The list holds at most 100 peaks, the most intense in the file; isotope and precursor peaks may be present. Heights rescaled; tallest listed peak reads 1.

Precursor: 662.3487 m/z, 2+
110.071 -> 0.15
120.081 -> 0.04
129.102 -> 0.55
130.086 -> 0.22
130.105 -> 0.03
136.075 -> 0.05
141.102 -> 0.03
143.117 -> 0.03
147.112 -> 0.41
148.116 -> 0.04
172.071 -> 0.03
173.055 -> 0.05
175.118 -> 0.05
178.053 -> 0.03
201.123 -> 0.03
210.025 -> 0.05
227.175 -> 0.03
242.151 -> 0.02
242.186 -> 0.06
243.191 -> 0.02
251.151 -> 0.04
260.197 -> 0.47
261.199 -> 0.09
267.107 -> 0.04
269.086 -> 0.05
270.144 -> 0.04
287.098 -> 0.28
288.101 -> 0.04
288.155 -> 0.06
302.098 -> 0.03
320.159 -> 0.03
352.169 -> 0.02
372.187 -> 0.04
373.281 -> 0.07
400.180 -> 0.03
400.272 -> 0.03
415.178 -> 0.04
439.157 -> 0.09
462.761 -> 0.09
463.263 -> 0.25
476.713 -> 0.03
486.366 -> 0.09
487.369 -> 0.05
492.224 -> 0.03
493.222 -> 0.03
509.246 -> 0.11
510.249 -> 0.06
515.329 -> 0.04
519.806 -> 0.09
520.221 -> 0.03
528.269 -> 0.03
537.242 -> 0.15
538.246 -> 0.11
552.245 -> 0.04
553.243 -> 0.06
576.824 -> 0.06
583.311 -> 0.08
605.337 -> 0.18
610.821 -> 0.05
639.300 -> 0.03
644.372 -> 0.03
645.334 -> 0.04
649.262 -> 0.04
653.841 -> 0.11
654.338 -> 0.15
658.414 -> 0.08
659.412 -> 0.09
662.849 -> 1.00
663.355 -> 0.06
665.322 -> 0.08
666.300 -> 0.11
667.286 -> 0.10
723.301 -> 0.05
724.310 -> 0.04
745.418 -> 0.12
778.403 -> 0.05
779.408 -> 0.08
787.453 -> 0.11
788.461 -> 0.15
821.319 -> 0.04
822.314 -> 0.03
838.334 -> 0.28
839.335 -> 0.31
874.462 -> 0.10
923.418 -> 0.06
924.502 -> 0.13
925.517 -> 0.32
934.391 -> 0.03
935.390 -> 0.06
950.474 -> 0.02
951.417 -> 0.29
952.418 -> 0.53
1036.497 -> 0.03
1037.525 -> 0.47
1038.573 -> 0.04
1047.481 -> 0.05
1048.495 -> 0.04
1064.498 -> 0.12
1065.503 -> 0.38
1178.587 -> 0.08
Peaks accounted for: 147.112 y1, 260.197 y2, 373.281 y3, 486.366 y4, 658.414 y6, 787.453 y7, 924.502 y8, 462.761 y8^2+, 173.055 b2, 287.098 b3, 400.180 b4, 537.242 b5, 723.301 b7, 838.334 b8, 951.417 b9, 1064.498 b10, 129.102 y1-18, 130.086 y1-17, 242.186 y2-18, 269.086 b3-18, 520.221 b5-17, 649.262 b6-17, 821.319 b8-17, 934.391 b9-17, 1047.481 b10-17, 372.187 a4, 509.246 a5, 923.418 a9, 653.841 p-17^2+, 302.098 int. EGD, 439.157 int. HEGD, 110.071 H immonium, 130.105 y1-18 iso1, 148.116 y1 iso1, 243.191 y2-18 iso1, 261.199 y2 iso1, 288.101 b3 iso1, 487.369 y4 iso1, 510.249 a5 iso1, 538.246 b5 iso1, 654.338 p-17^2+ iso1, 724.310 b7 iso1
Best candidate: DGNLHEGDIILK
Confidence: 0.99
Next best: n/a
Modifications: none
Molecular formula: C57H94N16O20
Calculated mass: 1322.6830 Da
Precursor error: -0.1 ppm
Explained intensity: 45%
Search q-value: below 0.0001
Taxon: Mus musculus
Measured neutral mass: 1322.683 Da

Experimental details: Source organism: Mus musculus. The sample: material: keratinocytes; genotype: Cre-inducible TurboID-MAP3K1 transgenic. The protease here was trypsin. Which instrument and fragmentation? Orbitrap Eclipse and HCD.